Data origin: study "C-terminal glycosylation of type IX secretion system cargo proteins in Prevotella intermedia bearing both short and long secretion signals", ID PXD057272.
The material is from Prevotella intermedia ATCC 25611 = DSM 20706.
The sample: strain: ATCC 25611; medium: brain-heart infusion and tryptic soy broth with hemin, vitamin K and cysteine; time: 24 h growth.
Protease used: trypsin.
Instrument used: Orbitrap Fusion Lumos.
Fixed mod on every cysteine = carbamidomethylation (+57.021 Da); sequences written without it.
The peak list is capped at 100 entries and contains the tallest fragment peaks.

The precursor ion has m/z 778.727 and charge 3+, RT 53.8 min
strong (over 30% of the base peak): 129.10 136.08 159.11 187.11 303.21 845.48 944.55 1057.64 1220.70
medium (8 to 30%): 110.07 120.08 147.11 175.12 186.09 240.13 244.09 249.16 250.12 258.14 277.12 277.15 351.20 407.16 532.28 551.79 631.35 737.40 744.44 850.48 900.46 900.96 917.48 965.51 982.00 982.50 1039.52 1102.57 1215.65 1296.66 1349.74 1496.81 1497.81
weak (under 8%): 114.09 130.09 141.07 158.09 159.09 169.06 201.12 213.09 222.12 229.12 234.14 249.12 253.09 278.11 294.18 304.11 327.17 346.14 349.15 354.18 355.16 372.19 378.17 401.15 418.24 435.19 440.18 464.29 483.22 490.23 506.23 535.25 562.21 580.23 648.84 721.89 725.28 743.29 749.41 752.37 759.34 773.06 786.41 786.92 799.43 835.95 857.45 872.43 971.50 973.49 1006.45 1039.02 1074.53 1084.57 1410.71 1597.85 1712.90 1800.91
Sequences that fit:
- SVANYSDTFEYLVTLVNDKR, high
Calculated monoisotopic mass: 2333.1539 Da; Explained intensity: 67%; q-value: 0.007
Ion assignments: 175.12 y1; 303.21 y2; 418.24 y3; 532.28 y4; 631.35 y5; 744.44 y6; 845.48 y7; 944.55 y8; 1057.64 y9; 1220.70 y10; 1349.74 y11; 1496.81 y12; 1597.85 y13; 799.43 y13^2; 1712.90 y14; 900.46 y15^2; 982.00 y16^2; 1039.02 y17^2; 1074.53 y18^2; 187.11 b2; 258.14 b3; 372.19 b4; 535.25 b5; 158.09 y1-NH3; 973.49 y16-NH3^2; 240.13 b3-H2O; 354.18 b4-H2O; 355.16 b4-NH3; 159.11 a2; 186.09 int(AN); 201.12 int(VT); 249.12 int(TF); 249.16 int(YL-CO); 250.12 int(NY-CO); 277.12 int(FE); 277.15 int(YL); 278.11 int(NY); 304.11 int(SDT); 349.15 int(ANY); 378.17 int(TFE); 440.18 int(FEY); 120.08 immonium F; 136.08 immonium Y; 900.96 y15^2 13C; 982.50 y16^2 13C; 1039.52 y17^2 13C; 1497.81 y12 13C
Likely interfering peptide: EKNEYVENILHDISWLGFK/3 at m/z 778.73, with 147.11 y1; 294.18 y2; 351.20 y3; 464.29 y4; 737.40 y6; 850.48 y7; 965.51 y8; 1006.45 b8; 1102.57 y9; 1215.65 y10